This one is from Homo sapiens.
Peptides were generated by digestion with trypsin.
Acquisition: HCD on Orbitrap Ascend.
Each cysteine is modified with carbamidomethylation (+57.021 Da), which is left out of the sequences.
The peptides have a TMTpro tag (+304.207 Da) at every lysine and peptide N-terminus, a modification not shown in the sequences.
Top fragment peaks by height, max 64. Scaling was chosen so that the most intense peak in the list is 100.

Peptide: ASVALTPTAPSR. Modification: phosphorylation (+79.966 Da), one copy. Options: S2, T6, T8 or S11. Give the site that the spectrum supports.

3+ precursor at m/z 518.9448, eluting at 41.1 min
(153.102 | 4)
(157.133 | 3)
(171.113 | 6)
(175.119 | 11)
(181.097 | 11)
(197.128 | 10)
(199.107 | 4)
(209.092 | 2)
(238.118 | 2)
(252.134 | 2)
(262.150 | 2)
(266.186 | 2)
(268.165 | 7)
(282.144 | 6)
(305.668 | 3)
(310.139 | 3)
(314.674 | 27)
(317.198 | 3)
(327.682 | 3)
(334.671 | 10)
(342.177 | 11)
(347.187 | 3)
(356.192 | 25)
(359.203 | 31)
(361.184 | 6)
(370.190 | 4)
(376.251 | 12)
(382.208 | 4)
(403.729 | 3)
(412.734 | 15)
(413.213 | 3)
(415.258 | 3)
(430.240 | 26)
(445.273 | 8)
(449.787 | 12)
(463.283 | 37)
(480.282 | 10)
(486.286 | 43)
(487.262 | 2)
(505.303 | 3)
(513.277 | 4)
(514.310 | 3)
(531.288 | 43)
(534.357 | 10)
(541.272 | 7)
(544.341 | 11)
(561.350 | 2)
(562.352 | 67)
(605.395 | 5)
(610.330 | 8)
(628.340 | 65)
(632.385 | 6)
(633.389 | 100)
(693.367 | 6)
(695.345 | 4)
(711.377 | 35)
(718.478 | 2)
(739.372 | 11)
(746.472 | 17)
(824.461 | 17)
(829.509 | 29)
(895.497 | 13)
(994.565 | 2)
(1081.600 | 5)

The modification must be on T6, not on T8, to fit y6^2+ at 314.674, y5 at 531.288 and y6 at 628.340. For b2 at 463.283, b3 at 562.352 and b4 at 633.389, T6 gives a match and placement on S2 gives none. T6, not S11, is consistent with y3 at 359.203, y5 at 531.288 and y6 at 628.340. Site: T6. Peptide: ASVALT(ph)PTAPSR.

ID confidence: near certain
Marked peaks:
175.119: y1
262.150: y2
359.203: y3
430.240: y4
531.288: y5
628.340: y6
314.674: y6^2+
376.251: b1
463.283: b2
562.352: b3
633.389: b4
746.472: b5
342.177: y3-NH3
413.213: y4-NH3
610.330: y6-H2O
305.668: y6-H2O^2+
711.377: y7-H3PO4
356.192: y7-H3PO4^2+
824.461: y8-H3PO4
412.734: y8-H3PO4^2+
895.497: y9-H3PO4
994.565: y10-H3PO4
1081.600: y11-H3PO4
445.273: b2-H2O
544.341: b3-H2O
829.509: b6-H3PO4
534.357: a3
605.395: a4
718.478: a5
486.286: precursor-H3PO4^3+
171.113: int(VA)
181.097: int(PT-H2O)
199.107: int(PT)